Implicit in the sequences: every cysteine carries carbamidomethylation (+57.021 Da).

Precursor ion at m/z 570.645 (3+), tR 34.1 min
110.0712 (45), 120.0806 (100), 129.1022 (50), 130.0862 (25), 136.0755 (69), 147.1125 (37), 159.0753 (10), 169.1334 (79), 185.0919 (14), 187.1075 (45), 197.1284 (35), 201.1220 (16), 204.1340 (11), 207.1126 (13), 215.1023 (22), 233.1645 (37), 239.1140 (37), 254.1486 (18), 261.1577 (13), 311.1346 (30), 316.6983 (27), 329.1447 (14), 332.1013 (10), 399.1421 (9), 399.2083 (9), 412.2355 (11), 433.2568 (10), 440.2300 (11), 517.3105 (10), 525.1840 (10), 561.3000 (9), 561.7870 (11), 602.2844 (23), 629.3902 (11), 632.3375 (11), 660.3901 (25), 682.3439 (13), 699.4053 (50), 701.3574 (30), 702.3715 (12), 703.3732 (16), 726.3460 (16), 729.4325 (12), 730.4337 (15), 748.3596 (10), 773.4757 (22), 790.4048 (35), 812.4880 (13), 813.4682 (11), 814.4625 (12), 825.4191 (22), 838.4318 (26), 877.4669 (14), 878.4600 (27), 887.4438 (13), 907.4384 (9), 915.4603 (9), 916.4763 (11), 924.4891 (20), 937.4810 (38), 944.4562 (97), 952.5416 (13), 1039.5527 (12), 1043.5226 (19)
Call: LYRQVLFSADDRVK - probable
PTMs: none
Molecular formula: C77H124N22O22
Monoisotopic mass: 1708.9261 Da
Bonds covered: 8 of 13
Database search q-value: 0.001
Identified fragments: immonium F at 120.0806, y1-H2O at 129.1022, y1-NH3 at 130.0862, immonium Y at 136.0755, y1 at 147.1125, b3 at 433.2568, y4 at 517.3105, y5 at 632.3375, b5 at 660.3901, y6 at 703.3732, b6 at 773.4757, y7 at 790.4048, y8 at 937.4810

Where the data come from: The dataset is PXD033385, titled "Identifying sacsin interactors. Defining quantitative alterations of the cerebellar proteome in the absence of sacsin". The study's record names Homo sapiens and Mus musculus. Recorded for this sample: strain: C57BL/6; material: cerebellum; genotype: wild type; extract: whole tissue lysate (8 M urea); method: Orbitrap Exploris 480. The protease used was trypsin. Fragmentation type: HCD.